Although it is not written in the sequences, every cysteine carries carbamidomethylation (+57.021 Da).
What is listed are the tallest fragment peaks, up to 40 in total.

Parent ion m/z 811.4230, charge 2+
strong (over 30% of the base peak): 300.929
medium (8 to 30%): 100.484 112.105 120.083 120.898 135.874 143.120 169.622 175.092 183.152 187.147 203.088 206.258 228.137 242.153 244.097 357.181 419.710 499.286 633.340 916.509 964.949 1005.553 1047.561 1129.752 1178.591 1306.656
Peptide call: AMLQMMSVIAELER
Chance of being right: 90%
Other candidates: none
Molecular formula: C68H120N18O21S3 | Theoretical neutral mass: 1620.8038 Da | Mass error: +17.1 ppm | Matched intensity: 24% | Bond coverage: 5 of 13 | Precursor neutral mass: 1620.831 Da | Order taken from the database: A1-M2, S7-R14
Interpreted peaks:
a2: 175.092
b2: 203.088
y8: 916.509
y9: 1047.561
y10: 1178.591
y11: 1306.656

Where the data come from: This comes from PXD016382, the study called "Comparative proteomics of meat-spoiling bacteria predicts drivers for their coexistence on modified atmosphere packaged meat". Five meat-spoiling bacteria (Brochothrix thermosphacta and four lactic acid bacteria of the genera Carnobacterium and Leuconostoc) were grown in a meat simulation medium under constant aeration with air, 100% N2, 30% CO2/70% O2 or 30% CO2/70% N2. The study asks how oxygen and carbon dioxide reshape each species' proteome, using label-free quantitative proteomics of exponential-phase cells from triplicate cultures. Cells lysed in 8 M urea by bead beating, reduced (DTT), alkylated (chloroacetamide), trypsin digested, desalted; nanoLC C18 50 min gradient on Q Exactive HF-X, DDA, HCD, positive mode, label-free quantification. Conditions of this sample: material: bacterial cells; medium: meat simulation medium; time: exponential growth phase. Proteins were digested with trypsin. Fragmentation was carried out by HCD, with Q Exactive HF-X as the instrument.